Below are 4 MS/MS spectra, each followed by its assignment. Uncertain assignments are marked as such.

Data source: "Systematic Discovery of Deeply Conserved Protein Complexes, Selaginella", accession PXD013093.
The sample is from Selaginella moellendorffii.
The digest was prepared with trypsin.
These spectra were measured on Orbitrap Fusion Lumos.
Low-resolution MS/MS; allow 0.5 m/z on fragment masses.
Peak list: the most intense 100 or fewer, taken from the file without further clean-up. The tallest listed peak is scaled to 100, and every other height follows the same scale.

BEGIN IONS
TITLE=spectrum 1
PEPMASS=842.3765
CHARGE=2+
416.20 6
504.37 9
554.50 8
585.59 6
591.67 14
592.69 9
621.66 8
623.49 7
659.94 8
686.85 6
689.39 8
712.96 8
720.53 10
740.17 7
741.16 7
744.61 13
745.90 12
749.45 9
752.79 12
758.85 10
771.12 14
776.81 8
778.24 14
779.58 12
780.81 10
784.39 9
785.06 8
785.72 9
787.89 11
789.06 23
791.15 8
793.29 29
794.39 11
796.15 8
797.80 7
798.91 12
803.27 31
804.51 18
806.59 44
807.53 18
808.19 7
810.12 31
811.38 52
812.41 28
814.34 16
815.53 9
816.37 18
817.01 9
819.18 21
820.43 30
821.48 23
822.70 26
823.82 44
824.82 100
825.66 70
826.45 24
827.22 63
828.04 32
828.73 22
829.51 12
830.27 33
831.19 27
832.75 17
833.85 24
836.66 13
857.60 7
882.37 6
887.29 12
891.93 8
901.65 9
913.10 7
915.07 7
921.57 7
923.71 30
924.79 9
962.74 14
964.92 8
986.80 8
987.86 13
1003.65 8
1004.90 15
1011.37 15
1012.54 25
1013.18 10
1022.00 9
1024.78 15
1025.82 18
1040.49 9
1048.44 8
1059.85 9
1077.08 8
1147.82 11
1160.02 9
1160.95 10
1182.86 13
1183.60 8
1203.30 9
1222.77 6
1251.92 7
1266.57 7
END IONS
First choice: no reliable match

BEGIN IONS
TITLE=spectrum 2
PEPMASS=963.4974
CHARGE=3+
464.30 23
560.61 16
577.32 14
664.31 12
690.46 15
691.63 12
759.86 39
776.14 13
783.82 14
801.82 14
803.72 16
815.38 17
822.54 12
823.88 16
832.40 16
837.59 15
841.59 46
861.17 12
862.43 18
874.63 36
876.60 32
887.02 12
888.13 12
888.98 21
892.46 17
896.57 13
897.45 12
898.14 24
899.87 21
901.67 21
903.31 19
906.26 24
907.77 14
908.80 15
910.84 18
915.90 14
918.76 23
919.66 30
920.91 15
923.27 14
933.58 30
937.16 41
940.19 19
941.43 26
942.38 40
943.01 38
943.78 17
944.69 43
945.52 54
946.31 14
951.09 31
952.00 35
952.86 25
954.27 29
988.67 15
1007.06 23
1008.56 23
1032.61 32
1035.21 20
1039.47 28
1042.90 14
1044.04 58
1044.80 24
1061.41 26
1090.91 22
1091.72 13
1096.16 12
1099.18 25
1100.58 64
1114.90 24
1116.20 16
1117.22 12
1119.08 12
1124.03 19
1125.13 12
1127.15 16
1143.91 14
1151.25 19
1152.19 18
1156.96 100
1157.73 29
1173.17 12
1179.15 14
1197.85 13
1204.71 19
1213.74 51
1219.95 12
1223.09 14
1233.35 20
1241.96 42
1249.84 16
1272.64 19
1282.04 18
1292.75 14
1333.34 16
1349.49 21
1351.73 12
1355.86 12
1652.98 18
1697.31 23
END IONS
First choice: no reliable match

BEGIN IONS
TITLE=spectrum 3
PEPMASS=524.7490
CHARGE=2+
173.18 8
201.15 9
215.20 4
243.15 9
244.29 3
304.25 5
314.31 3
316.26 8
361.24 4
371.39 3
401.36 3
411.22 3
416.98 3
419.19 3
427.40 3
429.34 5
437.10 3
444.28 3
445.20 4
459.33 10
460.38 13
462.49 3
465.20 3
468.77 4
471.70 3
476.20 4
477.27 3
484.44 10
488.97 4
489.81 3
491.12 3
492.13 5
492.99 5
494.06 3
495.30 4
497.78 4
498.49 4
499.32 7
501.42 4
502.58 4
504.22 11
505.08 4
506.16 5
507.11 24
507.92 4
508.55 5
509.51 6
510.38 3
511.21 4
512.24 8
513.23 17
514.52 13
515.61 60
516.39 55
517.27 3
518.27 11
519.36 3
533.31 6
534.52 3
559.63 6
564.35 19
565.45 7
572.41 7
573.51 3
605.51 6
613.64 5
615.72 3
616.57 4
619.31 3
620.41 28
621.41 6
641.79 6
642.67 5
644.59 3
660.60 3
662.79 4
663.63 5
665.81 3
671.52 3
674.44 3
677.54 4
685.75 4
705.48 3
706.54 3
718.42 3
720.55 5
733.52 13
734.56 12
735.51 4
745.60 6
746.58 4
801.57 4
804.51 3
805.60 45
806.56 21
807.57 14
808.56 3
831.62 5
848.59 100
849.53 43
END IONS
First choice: TVDLSNDER [favoured]
Peak annotations: 173.18 a2, 201.15 b2, 304.25 y2, 316.26 b3, 429.34 b4, 515.61 parent-H2O²⁺, 533.31 y4, 620.41 y5, 621.41 y5 M+1, 733.52 y6, 848.59 y7, 849.53 y7 M+1

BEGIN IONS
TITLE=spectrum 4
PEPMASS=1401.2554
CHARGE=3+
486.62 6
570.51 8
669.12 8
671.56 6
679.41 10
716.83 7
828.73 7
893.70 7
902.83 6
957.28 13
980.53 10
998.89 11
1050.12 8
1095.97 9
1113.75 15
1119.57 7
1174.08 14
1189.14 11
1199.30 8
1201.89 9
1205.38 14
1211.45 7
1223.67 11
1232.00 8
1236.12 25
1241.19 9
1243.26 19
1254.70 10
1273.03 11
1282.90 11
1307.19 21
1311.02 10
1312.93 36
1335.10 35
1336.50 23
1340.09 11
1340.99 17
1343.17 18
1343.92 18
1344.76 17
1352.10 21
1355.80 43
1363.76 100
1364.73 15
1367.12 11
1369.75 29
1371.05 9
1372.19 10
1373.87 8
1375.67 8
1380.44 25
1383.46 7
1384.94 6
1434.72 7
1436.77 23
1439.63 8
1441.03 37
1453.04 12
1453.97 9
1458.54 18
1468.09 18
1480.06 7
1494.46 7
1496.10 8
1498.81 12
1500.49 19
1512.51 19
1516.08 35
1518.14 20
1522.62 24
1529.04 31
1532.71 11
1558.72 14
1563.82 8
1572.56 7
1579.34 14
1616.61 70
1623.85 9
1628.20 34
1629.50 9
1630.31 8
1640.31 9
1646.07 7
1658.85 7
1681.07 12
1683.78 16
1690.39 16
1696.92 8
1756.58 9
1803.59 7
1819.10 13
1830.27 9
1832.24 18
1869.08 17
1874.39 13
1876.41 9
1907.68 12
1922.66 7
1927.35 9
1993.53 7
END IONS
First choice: none found